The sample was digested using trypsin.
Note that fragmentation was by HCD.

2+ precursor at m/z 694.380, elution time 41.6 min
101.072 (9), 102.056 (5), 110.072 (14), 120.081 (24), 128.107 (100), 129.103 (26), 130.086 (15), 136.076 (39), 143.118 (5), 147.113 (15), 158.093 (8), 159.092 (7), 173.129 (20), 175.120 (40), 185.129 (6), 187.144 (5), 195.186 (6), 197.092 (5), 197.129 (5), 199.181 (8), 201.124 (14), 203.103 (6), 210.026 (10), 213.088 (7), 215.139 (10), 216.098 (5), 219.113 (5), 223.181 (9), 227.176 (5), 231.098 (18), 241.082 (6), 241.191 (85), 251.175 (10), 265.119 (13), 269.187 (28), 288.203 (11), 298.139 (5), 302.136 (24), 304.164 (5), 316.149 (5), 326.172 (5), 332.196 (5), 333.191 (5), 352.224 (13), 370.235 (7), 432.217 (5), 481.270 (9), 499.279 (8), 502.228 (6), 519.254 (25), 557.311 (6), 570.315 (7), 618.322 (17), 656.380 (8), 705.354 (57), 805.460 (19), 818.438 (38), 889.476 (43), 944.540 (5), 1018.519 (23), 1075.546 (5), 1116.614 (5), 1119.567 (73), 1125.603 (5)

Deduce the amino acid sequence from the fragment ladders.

Precursor neutral mass is 1386.745 Da (m/z 694.380, charge state 2+).

We read the y series from the C-terminus, starting from water plus a proton (19.018):
y1 175.120: +156.102 = R
y2 304.164: +129.044 = E
y3 432.217: +128.053 = Q
y4 519.254: +87.037 = S
y5 618.322: +99.068 = V
y6 705.354: +87.032 = S
y7 818.438: +113.084 = L/I
y8 889.476: +71.038 = A
y9 1018.519: +129.043 = E
y10 1119.567: +101.048 = T
Step from the last y ion to MH+: 268.19 = an open gap

b ions in order from the N-terminus, measured from a proton (1.007):
b? 269.187: +268.180 = an open gap
b? 370.235: +101.048 = T
b? 499.279: +129.044 = E
b? 570.315: +71.036 = A

Partial sequence: <gap 268.180>TEALSVSQER. Leu and Ile weigh the same, so both are written L.

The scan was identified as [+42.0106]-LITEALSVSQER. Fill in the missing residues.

- [+42.0106]-LI: calculated 268.179, observed 268.180
Total: 1386.735 Da calculated, 1386.745 Da from the precursor.

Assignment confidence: 0.90
Fragment matches: 101.07 = imm. Q; 102.06 = imm. E; 128.11 = a1; 158.09 = y1-NH3; 173.13 = internal-LS-CO; 175.12 = y1; 185.13 = internal-AL; 187.14 = internal-IT-CO; 197.13 = internal-IT-H2O; 201.12 = internal-LS; 203.10 = internal-TE-CO; 213.09 = internal-TE-H2O; 215.14 = internal-IT; 216.10 = internal-SQ; 231.10 = internal-TE; 241.19 = a2; 251.18 = b2-H2O; 269.19 = b2; 302.14 = internal-TEA; 304.16 = y2; 352.22 = b3-H2O; 370.24 = b3; 432.22 = y3; 481.27 = b4-H2O; 499.28 = b4; 502.23 = y4-NH3; 519.25 = y4; 570.32 = b5; 618.32 = y5; 705.35 = y6; 818.44 = y7; 889.48 = y8; 1018.52 = y9; 1119.57 = y10